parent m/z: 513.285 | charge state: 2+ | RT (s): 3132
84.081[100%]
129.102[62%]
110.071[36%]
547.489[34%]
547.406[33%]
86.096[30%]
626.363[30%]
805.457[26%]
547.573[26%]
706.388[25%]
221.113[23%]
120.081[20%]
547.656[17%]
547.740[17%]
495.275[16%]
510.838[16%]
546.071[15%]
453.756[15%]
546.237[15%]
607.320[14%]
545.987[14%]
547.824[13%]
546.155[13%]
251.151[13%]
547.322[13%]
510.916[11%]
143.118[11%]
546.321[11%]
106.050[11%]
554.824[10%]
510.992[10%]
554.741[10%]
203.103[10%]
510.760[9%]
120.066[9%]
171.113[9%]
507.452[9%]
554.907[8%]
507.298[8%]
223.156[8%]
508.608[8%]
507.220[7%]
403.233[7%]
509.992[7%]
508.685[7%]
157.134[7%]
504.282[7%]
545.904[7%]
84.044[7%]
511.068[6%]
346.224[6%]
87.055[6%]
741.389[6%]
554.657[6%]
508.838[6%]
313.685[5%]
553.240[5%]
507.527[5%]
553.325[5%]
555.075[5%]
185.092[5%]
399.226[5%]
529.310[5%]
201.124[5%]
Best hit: HLIENVVTT
Estimated probability: 99%
Calculated monoisotopic mass: 1024.5553 Da; Share of listed intensity explained: 26%; Cleavages seen: 5 of 8; Protein: Laminin subunit beta-1 (LAMB1, P07942); Taxon: Homo sapiens
Peaks accounted for: 110.071 (Imm-H); 86.096 (Imm-L/I); 805.457 (b7+); 706.388 (b6+); 221.113 (y2+); 453.756 (b8++); 607.320 (b5+); 251.151 (b2+); 203.103 (y2-H2O+); 120.066 (y1+); 223.156 (a2+); 403.233 (b7++); 504.282 (prec-H2O++); 84.044 (Imm-E-H2O); 346.224 (b3-H2O+); 87.055 (Imm-N)

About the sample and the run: The sample comes from Homo sapiens. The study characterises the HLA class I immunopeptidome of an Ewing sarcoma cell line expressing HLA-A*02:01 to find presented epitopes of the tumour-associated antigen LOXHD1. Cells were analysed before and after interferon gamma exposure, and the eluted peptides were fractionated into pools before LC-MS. Conditions of this sample: run type: fraction series; strain: SK-N-MC expressing HLA-A*02:01; material: cells; health: Ewing sarcoma; treatment: interferon gamma; dose: 100 IU/mL; time: 24 h; extract: HLA class I peptides (bb7.2 immunoprecipitation); fraction: 6. No protease was added before measurement. For these measurements the instrument was Orbitrap Fusion and fragmentation was done by HCD.